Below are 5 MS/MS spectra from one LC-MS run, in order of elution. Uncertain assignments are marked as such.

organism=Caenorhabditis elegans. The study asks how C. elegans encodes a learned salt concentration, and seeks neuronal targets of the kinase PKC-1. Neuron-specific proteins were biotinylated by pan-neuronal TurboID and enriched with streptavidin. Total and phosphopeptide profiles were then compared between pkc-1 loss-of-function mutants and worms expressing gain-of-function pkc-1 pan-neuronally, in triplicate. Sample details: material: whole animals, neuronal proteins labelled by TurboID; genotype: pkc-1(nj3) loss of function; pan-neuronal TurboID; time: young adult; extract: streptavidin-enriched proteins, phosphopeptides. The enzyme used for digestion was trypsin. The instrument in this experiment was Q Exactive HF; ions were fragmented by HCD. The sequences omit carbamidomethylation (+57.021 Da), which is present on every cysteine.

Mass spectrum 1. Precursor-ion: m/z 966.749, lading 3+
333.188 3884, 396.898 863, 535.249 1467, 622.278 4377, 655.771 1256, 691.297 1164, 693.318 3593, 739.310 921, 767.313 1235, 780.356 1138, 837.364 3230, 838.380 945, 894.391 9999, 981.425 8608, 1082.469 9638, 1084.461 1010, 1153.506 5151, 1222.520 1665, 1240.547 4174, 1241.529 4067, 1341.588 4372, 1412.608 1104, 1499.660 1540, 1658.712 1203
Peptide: KGSS(ph)AGGAASGTTGASASATSATSGGSASSDASR [toss-up]; alternatively KGS(ph)SAGGAASGTTGASASATSATSGGSASSDASR [long shot]; alternatively KGSSAGGAAS(ph)GTTGASASATSATSGGSASSDASR [long shot]
The fragments leave the site open.
Labelled peaks (first sequence): y3 = 333.188 | y5 = 535.249 | y6 = 622.278 | b16-H2O^2 = 655.771 | b17-H2O^2 = 691.297 | y7 = 693.318 | a9 = 739.310 | b9 = 767.313 | y8 = 780.356 | y9 = 837.364 | y10 = 894.391 | y11 = 981.425 | y12 = 1082.469 | y13 = 1153.506 | y14-H2O = 1222.520 | y14 = 1240.547 | b15 = 1241.529 | y15 = 1341.588 | y16 = 1412.608 | y17 = 1499.660 | b20 = 1658.712

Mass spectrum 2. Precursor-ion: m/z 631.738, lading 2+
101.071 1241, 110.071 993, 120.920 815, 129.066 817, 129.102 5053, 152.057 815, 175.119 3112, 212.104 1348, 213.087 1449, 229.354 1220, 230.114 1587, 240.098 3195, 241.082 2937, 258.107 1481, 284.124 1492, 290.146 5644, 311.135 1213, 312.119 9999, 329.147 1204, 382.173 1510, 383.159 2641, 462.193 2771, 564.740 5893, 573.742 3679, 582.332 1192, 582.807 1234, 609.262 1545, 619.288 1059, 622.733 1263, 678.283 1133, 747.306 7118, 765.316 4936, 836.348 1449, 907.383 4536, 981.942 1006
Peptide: QEAASS(ph)FGDDR [very likely]; alternatively QEAAS(ph)SFGDDR [long shot]
The fragments leave the site open.
Matched intensity: 60% | Source protein: Propionyl-CoA carboxylase alpha chain, mitochondrial (pcca-1, Q19842) | Residues whose order the peaks leave open: Q1-E2, A4-S6, G8-D9
Labelled peaks (first sequence): a1 = 101.071 | y1 = 175.119 | a2 = 230.114 | b2-H2O = 240.098 | b2-NH3 = 241.082 | b2 = 258.107 | y2 = 290.146 | b3-H2O = 311.135 | b3-NH3 = 312.119 | b3 = 329.147 | b4-H2O = 382.173 | b4-NH3 = 383.159 | y4 = 462.193 | y5 = 609.262 | parent-H2O^2 = 622.733 | y6-H3PO4 = 678.283 | y7-H3PO4 = 765.316 | y8-H3PO4 = 836.348 | y9-H3PO4 = 907.383

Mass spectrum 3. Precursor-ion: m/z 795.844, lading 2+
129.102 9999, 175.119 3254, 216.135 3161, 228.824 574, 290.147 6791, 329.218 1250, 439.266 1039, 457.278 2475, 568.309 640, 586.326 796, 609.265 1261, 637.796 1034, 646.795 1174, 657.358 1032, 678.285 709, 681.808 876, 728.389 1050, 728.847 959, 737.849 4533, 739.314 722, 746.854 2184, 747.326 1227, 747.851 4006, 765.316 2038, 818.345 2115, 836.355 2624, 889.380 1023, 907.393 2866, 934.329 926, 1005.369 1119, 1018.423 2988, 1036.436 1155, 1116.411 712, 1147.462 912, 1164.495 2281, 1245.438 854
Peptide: LSKQEAASS(ph)FGDDR [very likely]; alternatively LSKQEAAS(ph)SFGDDR [long shot]
The fragments leave the site open.
Matched intensity: 58% | Source protein: Propionyl-CoA carboxylase alpha chain, mitochondrial (pcca-1, Q19842) | Residues whose order the peaks leave open: S2-K3, S8-S9, F10-D12
Labelled peaks (first sequence): y1 = 175.119 | int(SK) = 216.135 | y2 = 290.147 | b3 = 329.218 | b4-H2O = 439.266 | b4 = 457.278 | b5-H2O = 568.309 | b5 = 586.326 | y5 = 609.265 | y12-H3PO4^2 = 646.795 | b6 = 657.358 | y6-H3PO4 = 678.285 | b7 = 728.389 | y13^2 = 739.314 | parent-H3PO4^2 = 746.854 | y7-H3PO4 = 765.316 | y8-H3PO4 = 836.355 | y9-H3PO4 = 907.393 | y8 = 934.329 | y9 = 1005.369 | y10-H3PO4 = 1036.436 | y10-H2O = 1116.411 | y11-H3PO4 = 1164.495 | y11-NH3 = 1245.438

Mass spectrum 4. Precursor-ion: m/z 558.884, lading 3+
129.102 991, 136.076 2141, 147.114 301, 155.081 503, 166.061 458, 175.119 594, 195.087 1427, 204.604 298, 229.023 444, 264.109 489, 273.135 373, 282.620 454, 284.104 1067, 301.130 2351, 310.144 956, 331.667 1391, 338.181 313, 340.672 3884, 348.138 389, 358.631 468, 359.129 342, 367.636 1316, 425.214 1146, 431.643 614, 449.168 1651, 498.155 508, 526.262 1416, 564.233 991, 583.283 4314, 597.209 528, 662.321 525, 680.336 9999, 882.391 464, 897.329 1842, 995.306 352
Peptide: YHGHS(ph)MSDPGTSYR [near certain]
Matched intensity: 83% | Source protein: Probable pyruvate dehydrogenase E1 component subunit alpha, mitochondrial (pdha-1, P52899) | Residues whose order the peaks leave open: Y1-H2, G3-M6, S7-D8
Labelled peaks: imm Y = 136.076 | int(PG) = 155.081 | y1 = 175.119 | int(HG) = 195.087 | a2 = 273.135 | b5-H3PO4^2 = 282.620 | b2 = 301.130 | y6-H2O^2 = 331.667 | y2 = 338.181 | y6^2 = 340.672 | b6-H3PO4^2 = 348.138 | y3 = 425.214 | b7-H2O^2 = 431.643 | b8-H3PO4^2 = 449.168 | b8^2 = 498.155 | y4 = 526.262 | b5-H3PO4 = 564.233 | y5 = 583.283 | y6-H2O = 662.321 | y6 = 680.336 | y8 = 882.391 | b8-H3PO4 = 897.329 | b8 = 995.306

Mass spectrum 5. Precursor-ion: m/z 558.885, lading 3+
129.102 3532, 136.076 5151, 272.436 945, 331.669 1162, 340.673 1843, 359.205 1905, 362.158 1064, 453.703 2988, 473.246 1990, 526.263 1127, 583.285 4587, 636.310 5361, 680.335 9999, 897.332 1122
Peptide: YHGHS(ph)MSDPGTSYR [long shot]; alternatively YHGHSMS(ph)DPGTSYR [long shot]
The fragments leave the site open.
Labelled peaks (first sequence): imm Y = 136.076 | y6-H2O^2 = 331.669 | y6^2 = 340.673 | y4 = 526.263 | y5 = 583.285 | y6 = 680.335 | b8-H3PO4 = 897.332